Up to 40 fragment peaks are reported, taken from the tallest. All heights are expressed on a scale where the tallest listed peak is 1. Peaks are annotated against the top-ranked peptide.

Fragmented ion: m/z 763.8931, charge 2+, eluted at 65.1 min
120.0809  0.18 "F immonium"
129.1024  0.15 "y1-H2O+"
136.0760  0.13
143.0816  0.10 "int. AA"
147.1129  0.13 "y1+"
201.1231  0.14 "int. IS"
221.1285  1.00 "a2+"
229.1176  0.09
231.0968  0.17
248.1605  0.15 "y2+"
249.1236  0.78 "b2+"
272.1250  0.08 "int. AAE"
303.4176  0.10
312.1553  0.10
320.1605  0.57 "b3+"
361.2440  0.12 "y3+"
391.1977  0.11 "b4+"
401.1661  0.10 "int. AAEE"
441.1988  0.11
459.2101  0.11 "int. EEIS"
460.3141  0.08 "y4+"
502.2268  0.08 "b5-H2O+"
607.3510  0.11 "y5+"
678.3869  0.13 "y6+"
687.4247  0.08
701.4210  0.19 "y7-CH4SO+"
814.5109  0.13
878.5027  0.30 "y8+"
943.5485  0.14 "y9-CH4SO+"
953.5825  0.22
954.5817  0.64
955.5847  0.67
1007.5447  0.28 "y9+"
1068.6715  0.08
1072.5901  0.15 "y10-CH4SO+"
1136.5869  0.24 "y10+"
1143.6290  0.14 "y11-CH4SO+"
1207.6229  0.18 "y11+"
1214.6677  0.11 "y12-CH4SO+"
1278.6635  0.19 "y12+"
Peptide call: TFAAEEISAM(ox)VLTK (very high)
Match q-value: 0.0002; From protein: 78 kDa glucose-regulated protein (HSPA5, A0A2B4RB99); Location: 146-159; Stretches of unproven order: T1-F2, I7-S8

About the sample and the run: The sample was prepared from Stylophora pistillata. The study asks how two pocilloporid corals, Stylophora pistillata and Pocillopora damicornis, adjust their proteomes to ocean acidification. Colonies were kept for about two months in seawater at control (~480 ppm), moderate (~940 ppm) or high (~2800 ppm) pCO2, and whole-body tissue was analysed by label-free quantitative proteomics with three or more replicates per species and treatment. Proteins were subjected to digestion with trypsin. MS2 fragmentation method: HCD.